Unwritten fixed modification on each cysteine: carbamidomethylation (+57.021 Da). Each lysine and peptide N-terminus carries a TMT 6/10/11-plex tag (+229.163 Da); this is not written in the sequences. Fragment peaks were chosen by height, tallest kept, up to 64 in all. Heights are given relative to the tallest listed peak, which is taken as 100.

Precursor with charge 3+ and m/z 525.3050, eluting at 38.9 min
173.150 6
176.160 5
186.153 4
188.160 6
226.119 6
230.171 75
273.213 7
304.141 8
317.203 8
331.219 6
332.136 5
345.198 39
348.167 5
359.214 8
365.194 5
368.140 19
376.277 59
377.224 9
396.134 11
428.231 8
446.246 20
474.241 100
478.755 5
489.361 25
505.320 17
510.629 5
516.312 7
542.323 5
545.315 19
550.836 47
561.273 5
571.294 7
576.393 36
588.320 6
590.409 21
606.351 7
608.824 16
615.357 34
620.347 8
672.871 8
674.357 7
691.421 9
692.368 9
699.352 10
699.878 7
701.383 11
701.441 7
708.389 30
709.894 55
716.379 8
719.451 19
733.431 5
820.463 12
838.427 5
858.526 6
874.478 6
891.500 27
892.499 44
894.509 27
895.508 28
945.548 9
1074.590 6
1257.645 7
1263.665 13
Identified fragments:
mz,ion
376.28,y_1 +K
489.36,y_2 +L
590.41,y_3 +T
719.45,y_4 +E
550.84,y_7 2+ +PQR
615.36,y_8 2+ +E
345.20,b_1 +D
474.24,b_2 +E
571.29,b_3 +P
699.35,b_4 +Q
428.23,b_5 2+ +R
701.44,y_4-H2O
858.53,y_5-NH3
542.32,y_7-NH3 2+
606.35,y_8-H2O 2+
838.43,b_5-NH3
317.20,a_1
446.25,a_2
226.12,PQ internal
230.17,cleaved tag
ID: DEPQRETLK
Conf.: high
Other possibilities: -
Calculated mass: 1572.8877 Da | Share of listed intensity explained: 48% | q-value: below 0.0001 | From protein: CD9 antigen (Cd9, P40240) | Location: 134-142 | Precursor neutral mass: 1572.893 Da | Order not shown by the fragments: none

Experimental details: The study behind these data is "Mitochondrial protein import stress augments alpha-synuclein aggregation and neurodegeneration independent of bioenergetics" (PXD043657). Sample source (organism): Mus musculus. Experimental condition: material: spinal cord, Triton X-100 insoluble fraction; extract: 0.5% Triton X-100 insoluble fraction. Protease for the digest: trypsin. Analysis was carried out on Orbitrap Fusion Lumos.